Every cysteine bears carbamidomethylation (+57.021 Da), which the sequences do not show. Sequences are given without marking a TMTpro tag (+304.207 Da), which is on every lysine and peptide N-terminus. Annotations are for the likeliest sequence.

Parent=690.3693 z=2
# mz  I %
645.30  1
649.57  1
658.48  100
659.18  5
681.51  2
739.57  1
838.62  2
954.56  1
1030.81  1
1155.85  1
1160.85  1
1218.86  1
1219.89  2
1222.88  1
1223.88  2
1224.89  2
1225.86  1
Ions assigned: no assignments
Proposed peptide: TYGLVGYM(ox)R 90%
Monoisotopic mass: 1378.7240 Da
Share of listed intensity explained: 0%
Observed mass: 1378.724 Da
Order not fixed by the main ion series: T1-R9

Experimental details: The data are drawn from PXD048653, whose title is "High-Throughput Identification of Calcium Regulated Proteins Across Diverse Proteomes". The material is from Homo sapiens. HEK293T lysate mixed with EGTA, CaCl2, MgCl2 or both, heated 42-62 °C, soluble fraction collected; reduced, alkylated, SP3 cleanup, LysC/trypsin digestion, TMTpro labelling, fractionation; Orbitrap Eclipse LC-MS/MS. Conditions of this sample: strain: HEK293T; material: cell lysate, soluble fraction after heating; treatment: thermal gradient 42-62 °C (PISA). The protein sample was treated with trypsin for digestion. Peptides were fragmented with CID and the spectra were recorded on Orbitrap Eclipse. Fragment tolerance: 0.5 m/z.